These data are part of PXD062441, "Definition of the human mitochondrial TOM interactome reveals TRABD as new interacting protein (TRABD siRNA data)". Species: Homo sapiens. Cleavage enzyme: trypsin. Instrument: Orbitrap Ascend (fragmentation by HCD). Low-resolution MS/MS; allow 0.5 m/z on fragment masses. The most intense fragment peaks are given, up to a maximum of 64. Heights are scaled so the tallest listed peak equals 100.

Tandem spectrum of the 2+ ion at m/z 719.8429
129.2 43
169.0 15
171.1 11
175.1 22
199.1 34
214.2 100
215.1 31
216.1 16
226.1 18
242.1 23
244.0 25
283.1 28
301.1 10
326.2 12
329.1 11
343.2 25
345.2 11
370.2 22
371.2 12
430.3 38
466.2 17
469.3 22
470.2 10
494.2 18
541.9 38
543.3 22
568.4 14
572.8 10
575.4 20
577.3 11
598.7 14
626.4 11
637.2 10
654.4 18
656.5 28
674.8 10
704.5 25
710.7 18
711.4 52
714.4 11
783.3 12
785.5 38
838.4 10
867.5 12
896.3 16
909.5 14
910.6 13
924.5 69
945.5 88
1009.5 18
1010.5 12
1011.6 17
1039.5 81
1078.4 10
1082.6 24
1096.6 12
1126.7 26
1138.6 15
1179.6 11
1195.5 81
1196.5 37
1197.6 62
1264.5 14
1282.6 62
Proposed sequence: [+57.0215]-VSGVDGYETEGIR
Match probability: 0.75
Could also be: none in contention
Fragment annotation:
175.1 → y1 +R
345.2 → y3 +GI
575.4 → y5 +TE
704.5 → y6 +E
867.5 → y7 +Y
924.5 → y8 +G
1039.5 → y9 +D
1138.6 → y10 +V
1195.5 → y11 +G
1282.6 → y12 +S
244.0 → b2 +[+57.0215]-VS
301.1 → b3 +G
1264.5 → b12
226.1 → b2-H2O
283.1 → b3-H2O
129.2 → a1
710.7 → p-H2O 2+
1196.5 → y11 13C